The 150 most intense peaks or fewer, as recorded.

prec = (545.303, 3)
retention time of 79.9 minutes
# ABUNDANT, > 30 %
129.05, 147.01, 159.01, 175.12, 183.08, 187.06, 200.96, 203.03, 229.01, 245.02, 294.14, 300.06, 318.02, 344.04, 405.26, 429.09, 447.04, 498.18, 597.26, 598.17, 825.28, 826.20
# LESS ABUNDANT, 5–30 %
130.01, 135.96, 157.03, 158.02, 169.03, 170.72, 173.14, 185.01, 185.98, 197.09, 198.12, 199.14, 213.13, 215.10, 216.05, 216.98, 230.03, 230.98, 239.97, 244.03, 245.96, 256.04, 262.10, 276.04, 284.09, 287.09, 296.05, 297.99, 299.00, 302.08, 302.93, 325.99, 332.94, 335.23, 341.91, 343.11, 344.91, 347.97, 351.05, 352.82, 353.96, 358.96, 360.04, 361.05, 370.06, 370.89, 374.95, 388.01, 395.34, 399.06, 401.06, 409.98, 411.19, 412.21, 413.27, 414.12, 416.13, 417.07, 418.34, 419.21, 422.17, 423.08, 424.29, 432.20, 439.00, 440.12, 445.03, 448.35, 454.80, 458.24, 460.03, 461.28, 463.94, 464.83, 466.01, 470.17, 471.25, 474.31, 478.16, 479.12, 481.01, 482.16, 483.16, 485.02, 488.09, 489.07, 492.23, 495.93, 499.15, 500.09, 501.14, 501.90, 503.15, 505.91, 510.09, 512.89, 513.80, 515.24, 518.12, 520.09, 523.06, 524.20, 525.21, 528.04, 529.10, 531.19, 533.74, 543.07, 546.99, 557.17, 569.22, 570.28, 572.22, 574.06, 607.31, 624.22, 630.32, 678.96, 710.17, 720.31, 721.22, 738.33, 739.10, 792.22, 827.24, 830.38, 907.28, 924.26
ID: LREVVLDANTTQFK, almost certain
Molecular formula: C72H120N20O23
Theoretical neutral mass: 1632.8835 Da
Protein's organism: Homo sapiens
Precursor neutral mass: 1632.887 Da
Order not shown by the fragments: L1-E3
Assigned peaks:
y1-H2O	129.05
y1	147.01
y2	294.14
b3	399.06
y7 2+	405.26
y3	422.17
b4	498.18
b4 isotope	499.15
b9 2+	505.91
b5	597.26
b5 isotope	598.17
y5	624.22
y6	738.33
b7	825.28
b7 isotope	826.20
y8	924.26

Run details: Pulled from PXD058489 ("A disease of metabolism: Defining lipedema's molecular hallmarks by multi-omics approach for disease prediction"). The sample analysed here came from Homo sapiens. Recorded for this sample: run type: fraction series; material: subcutaneous adipose tissue; fraction: gel slice 1. The sample was digested using trypsin. What were the spectra measured on? Orbitrap Fusion Lumos. Fragments were measured at unit resolution, so match them within 0.5 m/z.